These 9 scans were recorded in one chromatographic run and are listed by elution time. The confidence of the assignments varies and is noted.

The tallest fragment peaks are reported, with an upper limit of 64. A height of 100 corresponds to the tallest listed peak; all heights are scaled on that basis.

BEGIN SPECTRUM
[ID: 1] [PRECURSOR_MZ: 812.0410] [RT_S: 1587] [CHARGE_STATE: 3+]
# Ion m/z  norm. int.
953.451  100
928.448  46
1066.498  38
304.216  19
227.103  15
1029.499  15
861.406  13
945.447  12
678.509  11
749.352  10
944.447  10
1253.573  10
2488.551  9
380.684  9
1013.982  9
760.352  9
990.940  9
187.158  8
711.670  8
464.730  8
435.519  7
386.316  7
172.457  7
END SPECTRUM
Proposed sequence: STNPEPSPEIESHTPAPASQRN(deam)S
Confidence: 0.75
Other contenders: STNPEPSPEIESHTPAPASQ(deam)RNS - 0.10
Too few site-determining ions to place the modification firmly.
Interpreted peaks, taking the likeliest candidate:
227.103  internal-PE
380.684  y(7)^2+
464.730  y(9)^2+
749.352  y(21)^3+
760.352  y(7)
861.406  y(16)^2+
928.448  y(9)
944.447  y(18)-18^2+
953.451  y(18)^2+
1029.499  y(10)
1066.498  y(20)^2+
1253.573  y(12)

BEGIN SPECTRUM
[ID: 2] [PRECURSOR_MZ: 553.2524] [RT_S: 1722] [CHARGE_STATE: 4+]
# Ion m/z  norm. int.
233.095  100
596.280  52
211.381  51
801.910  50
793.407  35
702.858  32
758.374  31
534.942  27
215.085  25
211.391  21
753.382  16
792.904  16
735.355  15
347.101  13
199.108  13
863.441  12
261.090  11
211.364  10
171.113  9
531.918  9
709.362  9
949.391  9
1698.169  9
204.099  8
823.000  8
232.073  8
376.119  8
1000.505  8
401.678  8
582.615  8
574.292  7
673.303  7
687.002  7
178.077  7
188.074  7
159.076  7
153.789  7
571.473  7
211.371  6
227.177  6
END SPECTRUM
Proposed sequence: C(cam)VDAC(cam)PTGSIFHKGETTAEK as its M+2 isotope
Confidence: 0.90
Other contenders: none close
Interpreted peaks:
347.101  internal-DAC(cam)
534.942  y(15)^3+
574.292  y(10)^2+
702.858  y(13)^2+
735.355  y(7)
753.382  y(14)^2+
792.904  y(15)-18^2+
793.407  y(15)-18^2+ 13C
801.910  y(15)^2+
863.441  y(8)
1000.505  y(9)

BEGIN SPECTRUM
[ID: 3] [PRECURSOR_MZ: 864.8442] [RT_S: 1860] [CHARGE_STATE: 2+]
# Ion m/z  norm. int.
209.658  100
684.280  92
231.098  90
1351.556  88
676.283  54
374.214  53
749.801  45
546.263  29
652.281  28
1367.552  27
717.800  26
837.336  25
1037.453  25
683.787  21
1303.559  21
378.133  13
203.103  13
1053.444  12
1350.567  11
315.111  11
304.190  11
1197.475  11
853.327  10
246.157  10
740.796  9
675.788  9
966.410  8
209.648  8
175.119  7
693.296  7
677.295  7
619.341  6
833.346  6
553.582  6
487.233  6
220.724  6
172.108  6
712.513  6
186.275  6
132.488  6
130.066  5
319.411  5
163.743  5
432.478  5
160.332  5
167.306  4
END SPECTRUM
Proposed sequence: TEM(ox)PGC(cam)SLC(cam)MGN(deam)QAR
Confidence: 0.95
Other contenders: none close
Interpreted peaks:
175.119  y(1)
203.103  a(2)
231.098  b(2)
246.157  y(2)
315.111  internal-PGC(cam)
374.214  y(3)
378.133  b(3)
546.263  y(5)
676.283  y(12)^2+
717.800  y(13)-64^2+
740.796  y(13)-18^2+
749.801  y(13)^2+
837.336  y(7)
1037.453  y(9)
1197.475  y(10)
1351.556  y(12)

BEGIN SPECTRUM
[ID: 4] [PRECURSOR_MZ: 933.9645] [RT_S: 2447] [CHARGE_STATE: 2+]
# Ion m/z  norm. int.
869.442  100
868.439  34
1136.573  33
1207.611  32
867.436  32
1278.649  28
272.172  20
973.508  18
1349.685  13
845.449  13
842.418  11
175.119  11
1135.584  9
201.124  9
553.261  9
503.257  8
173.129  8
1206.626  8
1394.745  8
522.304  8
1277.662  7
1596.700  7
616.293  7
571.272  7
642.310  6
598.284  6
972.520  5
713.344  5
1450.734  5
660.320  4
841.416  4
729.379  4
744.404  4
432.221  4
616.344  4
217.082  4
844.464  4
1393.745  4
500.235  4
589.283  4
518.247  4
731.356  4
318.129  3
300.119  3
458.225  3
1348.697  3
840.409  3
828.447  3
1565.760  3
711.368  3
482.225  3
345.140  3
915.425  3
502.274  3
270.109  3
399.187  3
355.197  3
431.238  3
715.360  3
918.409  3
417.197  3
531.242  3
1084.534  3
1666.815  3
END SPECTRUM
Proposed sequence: SLTDTAAAYQTQLAQQ(deam)R
Confidence: 0.50
Other contenders: SLTDTAAAYQTQLAQ(deam)QR - 0.45
Too few site-determining ions to place the modification firmly.
Interpreted peaks, taking the likeliest candidate:
173.129  a(2)
175.119  y(1)
201.124  b(2)
217.082  internal-TD
300.119  internal-TDT-18
318.129  internal-TDT
399.187  b(4)-18
417.197  b(4)
432.221  y(3)
500.235  b(5)-18
503.257  y(4)
518.247  b(5)
571.272  b(6)-18
589.283  b(6)
616.344  y(5)
642.310  b(7)-18
660.320  b(7)
713.344  b(8)-18
731.356  b(8)
744.404  y(6)
845.449  y(7)
973.508  y(8)
1136.573  y(9)
1207.611  y(10)
1278.649  y(11)
1349.685  y(12)
1450.734  y(13)
1565.760  y(14)
1666.815  y(15)

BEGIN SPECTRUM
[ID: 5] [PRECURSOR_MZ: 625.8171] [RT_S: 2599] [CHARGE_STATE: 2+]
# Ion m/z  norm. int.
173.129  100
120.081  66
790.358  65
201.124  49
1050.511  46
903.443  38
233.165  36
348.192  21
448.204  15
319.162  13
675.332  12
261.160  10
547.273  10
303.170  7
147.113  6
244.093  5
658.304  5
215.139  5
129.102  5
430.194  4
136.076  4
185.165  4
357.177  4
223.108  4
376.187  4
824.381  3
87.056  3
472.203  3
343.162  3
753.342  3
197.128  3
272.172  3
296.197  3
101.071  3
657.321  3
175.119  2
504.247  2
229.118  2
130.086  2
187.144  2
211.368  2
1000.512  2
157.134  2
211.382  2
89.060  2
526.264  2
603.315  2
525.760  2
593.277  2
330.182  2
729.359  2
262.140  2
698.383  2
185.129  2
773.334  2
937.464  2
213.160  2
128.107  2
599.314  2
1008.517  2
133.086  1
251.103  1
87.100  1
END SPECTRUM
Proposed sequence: SLFIDQVEGDK
Confidence: 0.99
Other contenders: none close
Interpreted peaks:
101.071  imm Q
120.081  imm F
129.102  y(1)-18
130.086  y(1)-17
147.113  y(1)
173.129  a(2)
201.124  b(2)
229.118  internal-ID
233.165  internal-LF-28
244.093  internal-DQ
261.160  internal-LF
262.140  y(2)
319.162  y(3)
330.182  b(3)-18
343.162  internal-DQV
348.192  b(3)
357.177  internal-IDQ
376.187  internal-FID
430.194  y(4)-18
448.204  y(4)
472.203  internal-DQVE
504.247  internal-FIDQ
525.760  y(9)^2+
526.264  y(9)^2+ 13C
547.273  y(5)
657.321  y(6)-18
658.304  y(6)-17
675.332  y(6)
773.334  y(7)-17
790.358  y(7)
903.443  y(8)
1050.511  y(9)

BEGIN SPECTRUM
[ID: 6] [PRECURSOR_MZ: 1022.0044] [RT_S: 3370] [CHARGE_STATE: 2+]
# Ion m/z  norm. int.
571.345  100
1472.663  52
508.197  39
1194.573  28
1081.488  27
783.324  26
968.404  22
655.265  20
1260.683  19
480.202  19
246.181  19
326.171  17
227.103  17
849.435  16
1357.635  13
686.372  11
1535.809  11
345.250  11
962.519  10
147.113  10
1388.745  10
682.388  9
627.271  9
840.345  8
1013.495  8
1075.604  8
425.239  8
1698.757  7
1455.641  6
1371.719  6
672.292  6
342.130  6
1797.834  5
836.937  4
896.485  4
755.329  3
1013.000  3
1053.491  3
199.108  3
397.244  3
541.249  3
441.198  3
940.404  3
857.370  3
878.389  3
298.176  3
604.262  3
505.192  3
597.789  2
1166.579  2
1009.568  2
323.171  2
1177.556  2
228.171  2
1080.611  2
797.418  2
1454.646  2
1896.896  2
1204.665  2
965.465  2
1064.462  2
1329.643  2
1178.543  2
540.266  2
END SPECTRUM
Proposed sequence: C(pyrocam)LGGHFQGQLIYDPEVVK
Confidence: 0.70
Other contenders: none close
Interpreted peaks:
147.113  y(1)
199.108  internal-PE-28
227.103  internal-PE
228.171  y(2)-18
246.181  y(2)
326.171  internal-PEV
342.130  internal-DPE
345.250  y(3)
425.239  internal-PEVV
441.198  internal-DPEV
480.202  a(5)
505.192  internal-YDPE
508.197  b(5)
541.249  b(10)^2+
571.345  y(5)
597.789  b(11)^2+
627.271  a(6)
655.265  b(6)
686.372  y(6)
755.329  a(7)
783.324  b(7)
836.937  y(14)^2+
840.345  b(8)
849.435  y(7)
940.404  a(9)
962.519  y(8)
968.404  b(9)
1013.000  prec-18^2+
1013.495  prec-17^2+
1053.491  a(10)
1064.462  b(10)-17
1075.604  y(9)
1081.488  b(10)
1166.579  a(11)
1177.556  b(11)-17
1194.573  b(11)
1260.683  y(11)
1329.643  a(12)
1357.635  b(12)
1371.719  y(12)-17
1388.745  y(12)
1454.646  b(13)-18
1455.641  b(13)-17
1472.663  b(13)
1535.809  y(13)
1698.757  b(15)
1797.834  b(16)
1896.896  b(17)

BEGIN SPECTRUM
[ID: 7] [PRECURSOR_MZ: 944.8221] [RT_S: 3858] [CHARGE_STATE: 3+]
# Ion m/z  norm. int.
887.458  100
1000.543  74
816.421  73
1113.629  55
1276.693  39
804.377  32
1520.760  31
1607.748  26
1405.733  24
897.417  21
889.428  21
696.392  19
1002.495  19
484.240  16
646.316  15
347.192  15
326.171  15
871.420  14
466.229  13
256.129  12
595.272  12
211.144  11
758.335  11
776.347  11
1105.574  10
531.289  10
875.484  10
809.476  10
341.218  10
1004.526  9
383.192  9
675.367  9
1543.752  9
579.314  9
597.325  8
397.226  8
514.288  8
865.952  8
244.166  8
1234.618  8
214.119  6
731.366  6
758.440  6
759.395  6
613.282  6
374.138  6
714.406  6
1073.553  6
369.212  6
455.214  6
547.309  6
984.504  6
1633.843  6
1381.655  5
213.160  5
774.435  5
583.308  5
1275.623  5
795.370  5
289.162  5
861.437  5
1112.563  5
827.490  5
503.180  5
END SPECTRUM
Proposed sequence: LATEVLSLPIWPEM(ox)ETETVQTVAEK as its M+2 isotope
Confidence: 0.99
Other contenders: none close
Interpreted peaks:
347.192  y(3)
374.138  internal-PEM(ox)
397.226  internal-PIW
503.180  internal-PEM(ox)E
514.288  b(5)
547.309  y(5)
675.367  y(6)
696.392  b(7)-18
714.406  b(7)
774.435  y(7)
795.370  y(14)-18^2+
804.377  y(14)^2+
809.476  b(8)-18
827.490  b(8)
875.484  y(8)
897.417  y(15)^2+
1002.495  y(17)^2+
1004.526  y(9)
1105.574  y(10)
1234.618  y(11)
1381.655  y(12)
1543.752  y(14)-64
1607.748  y(14)

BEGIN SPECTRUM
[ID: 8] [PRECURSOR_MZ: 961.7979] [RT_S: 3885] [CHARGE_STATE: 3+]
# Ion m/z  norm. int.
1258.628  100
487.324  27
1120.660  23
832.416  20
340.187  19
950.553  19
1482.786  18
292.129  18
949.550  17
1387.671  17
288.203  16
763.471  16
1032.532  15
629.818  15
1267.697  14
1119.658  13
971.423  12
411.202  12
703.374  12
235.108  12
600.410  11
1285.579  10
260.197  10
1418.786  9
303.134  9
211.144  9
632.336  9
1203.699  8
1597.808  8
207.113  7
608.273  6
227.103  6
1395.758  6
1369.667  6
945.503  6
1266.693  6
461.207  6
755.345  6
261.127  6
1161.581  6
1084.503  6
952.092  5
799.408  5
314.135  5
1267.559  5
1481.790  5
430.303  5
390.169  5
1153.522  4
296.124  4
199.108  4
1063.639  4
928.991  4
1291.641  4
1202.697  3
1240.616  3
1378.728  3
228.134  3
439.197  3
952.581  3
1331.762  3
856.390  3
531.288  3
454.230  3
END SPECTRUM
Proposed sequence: LM(ox)EAFFTDLSNPLEPESIEATQDLR as its M+1 isotope
Confidence: 0.99
Other contenders: none close
Interpreted peaks:
199.108  internal-EP-28
211.144  internal-PL
227.103  internal-EP
261.127  b(2)
288.203  y(2)
296.124  internal-PES-18
314.135  internal-PES
340.187  internal-PLE
390.169  b(3)
454.230  internal-NPLE
461.207  b(4)
531.288  y(4)
608.273  b(5)
629.818  y(11)^2+
632.336  y(5)
703.374  y(6)
755.345  b(6)
799.408  y(14)^2+
832.416  y(7)
856.390  b(7)
945.503  y(8)
971.423  b(8)
1032.532  y(9)
1084.503  b(9)
1153.522  b(10)-18
1161.581  y(10)
1240.616  y(11)-18
1258.628  y(11)
1267.559  b(11)-18
1285.579  b(11)
1369.667  y(12)-18
1387.671  y(12)
1597.808  y(14)

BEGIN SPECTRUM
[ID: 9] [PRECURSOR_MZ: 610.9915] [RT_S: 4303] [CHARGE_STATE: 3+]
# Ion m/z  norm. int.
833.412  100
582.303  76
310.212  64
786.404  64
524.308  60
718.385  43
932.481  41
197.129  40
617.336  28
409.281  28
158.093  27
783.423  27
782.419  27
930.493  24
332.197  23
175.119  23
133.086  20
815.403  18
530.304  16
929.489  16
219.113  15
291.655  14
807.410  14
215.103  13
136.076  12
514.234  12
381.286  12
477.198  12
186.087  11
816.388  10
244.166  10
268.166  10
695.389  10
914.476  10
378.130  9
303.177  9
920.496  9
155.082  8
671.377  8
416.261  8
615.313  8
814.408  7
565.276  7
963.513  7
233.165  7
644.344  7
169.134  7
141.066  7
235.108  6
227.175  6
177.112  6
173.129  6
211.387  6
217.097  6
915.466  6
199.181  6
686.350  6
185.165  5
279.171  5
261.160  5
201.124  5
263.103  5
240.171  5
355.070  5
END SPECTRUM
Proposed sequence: (+26)-IGLVDFDIVDTSNLQR
Confidence: 0.90
Other contenders: none close
Interpreted peaks:
158.093  y(1)-17
169.134  a(2)
175.119  y(1)
197.129  b(2)
215.103  internal-VD
235.108  internal-DF-28
263.103  internal-DF
303.177  y(2)
310.212  b(3)
378.130  internal-DFD
381.286  a(4)
409.281  b(4)
416.261  y(3)
477.198  internal-VDFD
524.308  b(5)
530.304  y(4)
617.336  y(5)
671.377  b(6)
718.385  y(6)
786.404  b(7)
815.403  y(7)-18
816.388  y(7)-17
833.412  y(7)
914.476  y(8)-18
932.481  y(8)

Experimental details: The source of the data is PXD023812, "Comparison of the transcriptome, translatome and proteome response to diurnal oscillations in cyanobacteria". Taxonomy: Synechocystis sp. PCC 6803 substr. GT-I. Sample details: strain: PCC 6803 substrain GT-I; material: cells; medium: BG-11; setting: turbidostat photobioreactor, artificial day-night light regime, 7% CO2. The peptides come from proteins digested with trypsin. Acquisition details: instrument Q Exactive HF, fragmentation HCD.